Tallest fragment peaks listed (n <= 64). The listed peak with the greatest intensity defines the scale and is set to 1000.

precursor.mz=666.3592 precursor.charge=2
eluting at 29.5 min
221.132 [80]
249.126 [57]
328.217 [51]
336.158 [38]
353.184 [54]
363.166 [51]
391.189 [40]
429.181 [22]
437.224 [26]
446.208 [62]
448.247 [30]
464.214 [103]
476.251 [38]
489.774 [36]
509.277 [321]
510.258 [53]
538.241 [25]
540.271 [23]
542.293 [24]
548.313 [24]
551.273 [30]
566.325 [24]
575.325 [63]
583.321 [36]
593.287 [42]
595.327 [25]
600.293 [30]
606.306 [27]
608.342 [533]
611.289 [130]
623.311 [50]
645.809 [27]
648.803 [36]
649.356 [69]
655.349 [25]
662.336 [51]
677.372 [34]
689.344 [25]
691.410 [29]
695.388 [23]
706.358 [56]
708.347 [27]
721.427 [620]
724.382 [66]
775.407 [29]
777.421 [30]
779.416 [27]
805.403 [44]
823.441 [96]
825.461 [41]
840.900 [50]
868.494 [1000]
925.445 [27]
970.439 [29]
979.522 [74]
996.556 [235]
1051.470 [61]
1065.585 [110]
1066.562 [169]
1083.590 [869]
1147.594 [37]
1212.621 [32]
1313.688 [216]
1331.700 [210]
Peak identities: 868.494 (y7) | 1083.590 (y9) | 721.427 (y6) | 608.342 (y5) | 509.277 (y4) | 996.556 (y8) | 1331.700 (precursor) | 1066.562 (y9-NH3) | 611.289 (b5) | 1065.585 (y9-H2O) | 464.214 (b4) | 823.441 (b7) | 221.132 (a2) | 979.522 (y8-NH3) | 724.382 (b6) | 446.208 (b4-H2O) | 249.126 (b2) | 706.358 (b6-H2O) | 363.166 (int FSQ) | 336.158 (b3) | 476.251 (int SQFI) | 542.293 (y9++)
Leading candidate: TFSQFIVYQAK
Conf.: confident, 99%
Not ruled out: none found
PTMs: none | Formula: C64H94N14O17 | Theoretical neutral mass: 1330.6921 Da | Backbone bonds with an ion: 6 of 10 | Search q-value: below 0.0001

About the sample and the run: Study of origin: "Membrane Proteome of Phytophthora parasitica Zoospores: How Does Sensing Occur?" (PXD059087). The sample derives from Phytophthora nicotianae. Experimental condition: material: zoospore flagella membrane fraction; time: zoospore stage; medium: V8 liquid medium, then 2% water agar for 7 days, zoospores released in water; extract: membrane-enriched (Mem-PER), SDS-PAGE gel band in-gel tryptic digest. Protease used: trypsin. The peptides were measured on timsTOF Pro.